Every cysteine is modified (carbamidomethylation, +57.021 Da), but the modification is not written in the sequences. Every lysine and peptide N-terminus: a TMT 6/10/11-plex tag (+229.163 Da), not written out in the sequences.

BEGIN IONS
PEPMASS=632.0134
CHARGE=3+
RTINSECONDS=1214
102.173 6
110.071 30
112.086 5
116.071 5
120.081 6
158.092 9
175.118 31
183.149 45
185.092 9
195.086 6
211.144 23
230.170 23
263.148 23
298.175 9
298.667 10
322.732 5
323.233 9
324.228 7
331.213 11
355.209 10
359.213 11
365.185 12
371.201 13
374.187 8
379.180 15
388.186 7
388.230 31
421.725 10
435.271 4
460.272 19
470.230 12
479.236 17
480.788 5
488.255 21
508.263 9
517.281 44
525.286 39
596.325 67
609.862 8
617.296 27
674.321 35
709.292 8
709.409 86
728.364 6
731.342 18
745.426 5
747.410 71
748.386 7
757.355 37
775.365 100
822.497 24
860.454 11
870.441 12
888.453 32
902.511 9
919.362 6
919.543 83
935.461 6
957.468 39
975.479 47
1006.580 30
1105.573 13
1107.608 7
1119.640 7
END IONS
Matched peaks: 175.118 [y1], 388.230 [y4], 525.286 [y5], 263.148 [y5^2], 596.325 [y6], 298.667 [y6^2], 709.409 [y7], 355.209 [y7^2], 822.497 [y8], 919.543 [y9], 460.272 [y9^2], 1006.580 [y10], 359.213 [b1], 488.255 [b2], 617.296 [b3], 674.321 [b4], 775.365 [b5], 888.453 [b6], 975.479 [b7], 860.454 [b15^2], 158.092 [y1-NH3], 371.201 [y4-NH3], 508.263 [y5-NH3], 902.511 [y9-NH3], 757.355 [b5-H2O], 870.441 [b6-H2O], 957.468 [b7-H2O], 183.149 [internal PI-CO], 185.092 [internal SP], 195.086 [internal HG], 211.144 [internal PI], 298.175 [internal LSP], 324.228 [internal PIL], 435.271 [internal ILAH], 110.071 [immonium H], 112.086 [immonium R-NH3], 230.170 [whole tag]
Top candidate: EEEGTLSPILAHGGVR
Match probability: 99%
Alternative assignments: n/a
Modifications: only the fixed ones | Matched intensity: 76% | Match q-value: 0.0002 | From protein: AP-1 complex subunit mu-1 (AP1M1, A0A8V1AIF1) | Taxon: Gallus gallus | Measured neutral mass: 1893.018 Da

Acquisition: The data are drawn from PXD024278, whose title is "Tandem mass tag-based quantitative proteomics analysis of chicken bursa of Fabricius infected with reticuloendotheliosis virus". Sample organism: Gallus gallus. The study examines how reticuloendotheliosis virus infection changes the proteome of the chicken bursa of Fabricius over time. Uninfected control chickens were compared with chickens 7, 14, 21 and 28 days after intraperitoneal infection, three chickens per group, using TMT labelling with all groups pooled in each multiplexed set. Proteins were subjected to digestion with trypsin. The mass spectrometer used was Q Exactive Plus, with HCD as the fragmentation method.